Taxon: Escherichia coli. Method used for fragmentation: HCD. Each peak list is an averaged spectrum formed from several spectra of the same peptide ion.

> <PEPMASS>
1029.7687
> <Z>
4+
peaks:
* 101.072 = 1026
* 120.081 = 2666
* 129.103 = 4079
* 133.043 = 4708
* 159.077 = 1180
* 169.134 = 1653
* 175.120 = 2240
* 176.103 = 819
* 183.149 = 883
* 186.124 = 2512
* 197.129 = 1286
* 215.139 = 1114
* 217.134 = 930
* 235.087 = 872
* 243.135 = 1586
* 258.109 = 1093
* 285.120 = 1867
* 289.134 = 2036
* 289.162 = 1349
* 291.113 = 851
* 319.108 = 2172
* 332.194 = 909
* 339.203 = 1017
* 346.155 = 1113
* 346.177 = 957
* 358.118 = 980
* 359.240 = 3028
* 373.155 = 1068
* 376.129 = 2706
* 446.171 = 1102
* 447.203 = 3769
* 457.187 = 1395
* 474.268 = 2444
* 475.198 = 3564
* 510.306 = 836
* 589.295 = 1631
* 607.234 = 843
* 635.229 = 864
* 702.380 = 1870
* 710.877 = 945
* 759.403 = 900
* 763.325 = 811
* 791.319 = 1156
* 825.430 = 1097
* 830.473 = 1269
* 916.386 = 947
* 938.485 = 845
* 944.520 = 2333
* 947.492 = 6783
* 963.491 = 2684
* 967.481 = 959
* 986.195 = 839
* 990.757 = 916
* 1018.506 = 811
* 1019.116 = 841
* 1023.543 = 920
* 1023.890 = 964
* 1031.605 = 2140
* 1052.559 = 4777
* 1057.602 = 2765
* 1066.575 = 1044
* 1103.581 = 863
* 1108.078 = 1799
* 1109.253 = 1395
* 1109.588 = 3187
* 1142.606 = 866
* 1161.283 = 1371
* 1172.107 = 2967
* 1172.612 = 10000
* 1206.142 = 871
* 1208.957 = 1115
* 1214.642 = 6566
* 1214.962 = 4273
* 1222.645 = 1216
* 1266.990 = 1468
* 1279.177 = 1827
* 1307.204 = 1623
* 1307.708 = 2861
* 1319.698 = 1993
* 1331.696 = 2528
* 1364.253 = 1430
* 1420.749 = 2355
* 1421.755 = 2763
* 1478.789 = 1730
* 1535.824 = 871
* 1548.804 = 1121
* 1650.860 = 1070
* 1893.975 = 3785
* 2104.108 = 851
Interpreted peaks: 101.072 imm Q; 120.081 imm F; 133.043 imm C(cam); 159.077 b2; 169.134 int PV-28; 175.120 y1; 186.124 int GK; 197.129 int PV; 258.109 int EQ; 291.113 a3; 319.108 b3; 339.203 int QPL; 346.177 int PFT; 358.118 b4-18; 359.240 y3; 376.129 b4; 446.171 int C[+57.0215]GVE; 447.203 a5; 457.187 b5-18; 474.268 y4; 475.198 b5; 589.295 y5; 607.234 a6; 635.229 b6; 702.380 y6; 710.877 y12^2+; 763.325 a8; 791.319 b8; 825.430 y14^2+; 830.473 y7; 938.485 y16-18^2+; 944.520 y8; 947.492 y16^2+; 1052.559 y18^2+; 1057.602 y9; 1108.078 y19-17^2+; 1109.253 y29^3+; 1109.588 y29^3+ isotope; 1161.283 y31^3+; 1206.142 y21-17^2+; 1214.642 y21^2+; 1307.204 y23^2+; 1307.708 y23^2+ isotope; 1319.698 y11; 1420.749 y12; 1421.755 y12 isotope; 1548.804 y13; 1893.975 y16; 2104.108 y18
Proposed sequence: TGC[+57.0215]GVC[+57.0215]GVEQLNDIGKPVQPLPFTQTFDLNKLDDALR
Chance of being right: 99%
Modifications: carbamidomethylation on C3 and carbamidomethylation on C6; Chemical formula: C179H287N49O58S2; Theoretical neutral mass: 4115.0456 Da; Share of listed intensity explained: 61%; Bonds covered: 22 of 36